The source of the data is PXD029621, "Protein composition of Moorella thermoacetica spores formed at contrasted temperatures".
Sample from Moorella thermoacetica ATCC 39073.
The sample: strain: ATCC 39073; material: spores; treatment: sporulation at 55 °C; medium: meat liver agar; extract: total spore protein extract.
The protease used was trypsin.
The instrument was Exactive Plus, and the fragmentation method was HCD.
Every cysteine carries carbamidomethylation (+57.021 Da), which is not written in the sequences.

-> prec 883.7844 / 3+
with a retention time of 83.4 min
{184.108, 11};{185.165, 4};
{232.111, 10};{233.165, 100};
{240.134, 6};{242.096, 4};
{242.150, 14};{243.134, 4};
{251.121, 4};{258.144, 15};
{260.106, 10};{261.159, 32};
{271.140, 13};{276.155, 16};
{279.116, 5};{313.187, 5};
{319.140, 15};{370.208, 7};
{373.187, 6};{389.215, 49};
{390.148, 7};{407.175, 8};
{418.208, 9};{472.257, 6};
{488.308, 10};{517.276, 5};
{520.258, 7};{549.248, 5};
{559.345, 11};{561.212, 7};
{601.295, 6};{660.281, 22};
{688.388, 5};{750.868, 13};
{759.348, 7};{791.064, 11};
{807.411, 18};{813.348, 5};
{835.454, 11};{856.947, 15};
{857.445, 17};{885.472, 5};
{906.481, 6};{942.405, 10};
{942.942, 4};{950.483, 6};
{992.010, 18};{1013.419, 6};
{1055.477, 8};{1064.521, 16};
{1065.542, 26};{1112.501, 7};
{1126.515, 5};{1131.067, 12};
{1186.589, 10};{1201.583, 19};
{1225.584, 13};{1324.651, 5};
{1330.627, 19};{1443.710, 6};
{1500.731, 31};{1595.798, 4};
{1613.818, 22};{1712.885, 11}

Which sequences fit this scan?
FIQMFGNVVLGIEHNDFEAVLEK [0.99]

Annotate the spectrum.
276.155: y2 +EK
488.308: y4 +VL
559.345: y5 +A
688.388: y6 +E
835.454: y7 +F
950.483: y8 +D
1064.521: y9 +N
1201.583: y10 +H
601.295: y10++
1330.627: y11 +E
1443.710: y12 +I
1500.731: y13 +G
750.868: y13++
1613.818: y14 +L
807.411: y14++
1712.885: y15 +V
856.947: y15++
906.481: y16++ +V
992.010: y18++ +GN
1065.542: y19++ +F
261.159: b2 +FI
389.215: b3 +Q
520.258: b4 +M
258.144: y2-H2O
1595.798: y14-H2O
1186.589: y21-NH3++
233.165: a2
232.111: internal-QM-CO
242.150: internal-IQ
243.134: internal-IE
251.121: internal-MF-CO
260.106: internal-QM
271.140: internal-GNV
279.116: internal-MF
313.187: internal-NVV
319.140: internal-FGN
370.208: internal-GNVV
373.187: internal-IQM
407.175: internal-QMF
418.208: internal-FGNV
857.445: y15++ isotope